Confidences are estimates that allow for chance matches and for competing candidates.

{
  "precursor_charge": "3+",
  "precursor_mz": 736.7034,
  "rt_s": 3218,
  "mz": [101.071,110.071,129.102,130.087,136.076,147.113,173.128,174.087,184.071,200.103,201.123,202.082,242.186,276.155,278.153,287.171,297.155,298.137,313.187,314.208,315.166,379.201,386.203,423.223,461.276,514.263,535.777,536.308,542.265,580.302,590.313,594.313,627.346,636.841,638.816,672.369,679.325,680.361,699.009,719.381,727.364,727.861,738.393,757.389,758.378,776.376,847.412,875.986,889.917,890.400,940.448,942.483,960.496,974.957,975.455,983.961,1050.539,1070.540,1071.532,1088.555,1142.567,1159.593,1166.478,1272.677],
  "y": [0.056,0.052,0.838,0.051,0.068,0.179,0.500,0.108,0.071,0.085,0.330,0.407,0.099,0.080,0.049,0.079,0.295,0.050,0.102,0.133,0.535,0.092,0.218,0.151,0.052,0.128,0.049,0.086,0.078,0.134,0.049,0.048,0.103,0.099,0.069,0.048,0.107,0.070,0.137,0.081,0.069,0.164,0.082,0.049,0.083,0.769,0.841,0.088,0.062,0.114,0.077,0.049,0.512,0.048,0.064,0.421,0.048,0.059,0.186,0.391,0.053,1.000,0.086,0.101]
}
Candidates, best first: {"IKSTGDYQGAHDLVENYAVK": "90%"}
Modifications: none | Chemical formula: C97H150N26O33 | Error: +1.1 ppm | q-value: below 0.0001 | Order not fixed by the main ion series: G5-H11, D12-V19
Peak annotations: 101.071 [Imm-Q], 110.071 [Imm-H], 129.102 [y1-H2O], 130.087 [y1-NH3], 136.076 [Imm-Y], 147.113 [y1], 242.186 [b2], 699.009 [y19³⁺], 889.917 [y16²⁺], 940.448 [y17²⁺], 974.957 [y18-H2O²⁺], 975.455 [y18-NH3²⁺], 983.961 [y18²⁺], 1050.539 [y9]

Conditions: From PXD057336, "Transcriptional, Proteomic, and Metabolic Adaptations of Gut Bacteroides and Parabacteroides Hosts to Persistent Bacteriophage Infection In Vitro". Peptides were generated by digestion with trypsin. Fragmentation by HCD; spectra measured on Orbitrap Exploris 480.